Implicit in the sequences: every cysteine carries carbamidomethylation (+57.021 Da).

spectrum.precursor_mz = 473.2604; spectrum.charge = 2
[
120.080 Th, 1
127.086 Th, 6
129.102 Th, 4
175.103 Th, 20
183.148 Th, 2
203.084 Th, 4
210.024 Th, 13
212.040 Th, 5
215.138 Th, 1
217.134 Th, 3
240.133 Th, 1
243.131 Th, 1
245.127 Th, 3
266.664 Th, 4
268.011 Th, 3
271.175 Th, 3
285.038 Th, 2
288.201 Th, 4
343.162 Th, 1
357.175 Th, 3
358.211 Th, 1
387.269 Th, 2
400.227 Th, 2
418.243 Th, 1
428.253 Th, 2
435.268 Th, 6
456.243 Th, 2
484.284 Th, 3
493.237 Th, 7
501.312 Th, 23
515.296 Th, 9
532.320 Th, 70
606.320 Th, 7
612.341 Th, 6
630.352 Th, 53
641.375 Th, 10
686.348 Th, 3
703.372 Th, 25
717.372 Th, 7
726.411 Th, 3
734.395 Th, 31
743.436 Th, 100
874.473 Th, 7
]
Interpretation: AMLENVLR (confident, 99%)
Chemical formula: C40H72N12O12S
Precursor mass error: -5.4 ppm
Matched intensity: 46%
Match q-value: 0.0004
Precursor neutral mass: 944.506 Da
Annotated peaks:
203.08	b2
215.14	internal-LE-CO
243.13	internal-LE
271.18	y2-NH3
288.20	y2
357.18	internal-LEN
387.27	y3
456.24	internal-LENV
484.28	y4-NH3
501.31	y4
612.34	y5-H2O
630.35	y5
726.41	y6-NH3
743.44	y6
874.47	y7

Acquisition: The material is from Polytomella sp. SAG 198.80. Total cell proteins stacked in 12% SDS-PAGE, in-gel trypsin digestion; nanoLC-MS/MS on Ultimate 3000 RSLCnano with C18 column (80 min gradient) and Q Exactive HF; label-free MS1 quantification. Sample conditions: strain: SAG 198.80; material: cells; medium: HAP medium with acetate (1 gC/L); time: exponential growth phase. Peptides were generated by digestion with trypsin. These spectra were measured on Q Exactive HF.